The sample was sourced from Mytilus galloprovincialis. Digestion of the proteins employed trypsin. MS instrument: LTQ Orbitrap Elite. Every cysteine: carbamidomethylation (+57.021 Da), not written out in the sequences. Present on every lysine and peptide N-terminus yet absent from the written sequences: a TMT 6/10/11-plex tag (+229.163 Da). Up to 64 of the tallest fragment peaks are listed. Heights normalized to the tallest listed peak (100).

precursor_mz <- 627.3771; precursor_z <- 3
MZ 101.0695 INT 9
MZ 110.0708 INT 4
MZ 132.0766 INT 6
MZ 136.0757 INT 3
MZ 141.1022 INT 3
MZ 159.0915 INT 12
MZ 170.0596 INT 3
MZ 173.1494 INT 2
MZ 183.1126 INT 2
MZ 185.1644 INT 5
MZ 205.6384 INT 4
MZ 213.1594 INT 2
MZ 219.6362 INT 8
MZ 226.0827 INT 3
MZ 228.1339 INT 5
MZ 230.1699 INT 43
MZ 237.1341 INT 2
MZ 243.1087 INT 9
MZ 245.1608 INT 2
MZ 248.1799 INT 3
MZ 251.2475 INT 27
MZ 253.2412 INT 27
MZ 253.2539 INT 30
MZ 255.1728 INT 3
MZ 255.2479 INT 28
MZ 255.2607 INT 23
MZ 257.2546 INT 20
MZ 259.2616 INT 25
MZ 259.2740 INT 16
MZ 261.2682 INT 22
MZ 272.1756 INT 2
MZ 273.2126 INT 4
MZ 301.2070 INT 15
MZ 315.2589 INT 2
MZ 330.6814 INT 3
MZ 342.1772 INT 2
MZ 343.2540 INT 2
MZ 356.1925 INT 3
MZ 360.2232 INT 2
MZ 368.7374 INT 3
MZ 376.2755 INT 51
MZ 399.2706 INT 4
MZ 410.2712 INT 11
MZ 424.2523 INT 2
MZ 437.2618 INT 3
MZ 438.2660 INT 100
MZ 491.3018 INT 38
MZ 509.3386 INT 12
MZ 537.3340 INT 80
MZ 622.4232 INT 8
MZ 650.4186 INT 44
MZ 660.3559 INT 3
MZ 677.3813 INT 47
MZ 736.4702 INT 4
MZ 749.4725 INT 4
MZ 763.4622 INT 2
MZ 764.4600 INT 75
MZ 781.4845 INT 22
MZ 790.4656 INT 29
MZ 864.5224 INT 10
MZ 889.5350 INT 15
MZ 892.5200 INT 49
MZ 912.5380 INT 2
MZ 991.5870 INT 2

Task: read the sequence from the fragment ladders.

Precursor: m/z 627.3771; charge: 3+; neutral mass: 1879.109 Da.

y ladder, read from the C-terminal end, beginning with water plus a proton (19.018):
y1 376.2755: +357.2577 = K(+229.16)
y2 491.3018: +115.0263 = D
y3 677.3813: +186.0795 = W
y4 790.4656: +113.0843 = L/I
y5 889.5350: +99.0694 = V
What remains between the final y ion and the whole peptide (MH+)? 990.58 = an unread stretch

b ladder (N-terminus first), start = proton (1.007):
b1 301.2070: +300.1997 = A with the terminal +229.16
b2 438.2660: +137.0590 = H
b3 537.3340: +99.0680 = V
b4 650.4186: +113.0846 = L/I
b5 764.4600: +114.0414 = N
b6 892.5200: +128.0600 = Q
b7 991.5870: +99.0670 = V

The matching peptide is AHVLNQVVIWDK; 1879.109 Da is its calculated mass. Caveat: nothing in these steps tells L from I.

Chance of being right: 0.99
Identified fragments:
m/z 376.2755: y(1)
m/z 491.3018: y(2)
m/z 677.3813: y(3)
m/z 790.4656: y(4)
m/z 889.5350: y(5)
m/z 301.2070: b(1)
m/z 438.2660: b(2)
m/z 219.6362: b(2)^2
m/z 537.3340: b(3)
m/z 650.4186: b(4)
m/z 764.4600: b(5)
m/z 892.5200: b(6)
m/z 991.5870: b(7)
m/z 660.3559: y(3)-17
m/z 330.6814: y(3)-17^2
m/z 273.2126: a(1)
m/z 410.2712: a(2)
m/z 509.3386: a(3)
m/z 622.4232: a(4)
m/z 736.4702: a(5)
m/z 864.5224: a(6)
m/z 185.1644: internal VL-28
m/z 213.1594: internal VL
m/z 228.1339: internal LN
m/z 237.1341: internal HV
m/z 243.1087: internal NQ
m/z 342.1772: internal NQV
m/z 356.1925: internal LNQ
m/z 101.0695: immonium Q
m/z 110.0708: immonium H
m/z 159.0915: immonium W
m/z 230.1699: tag ion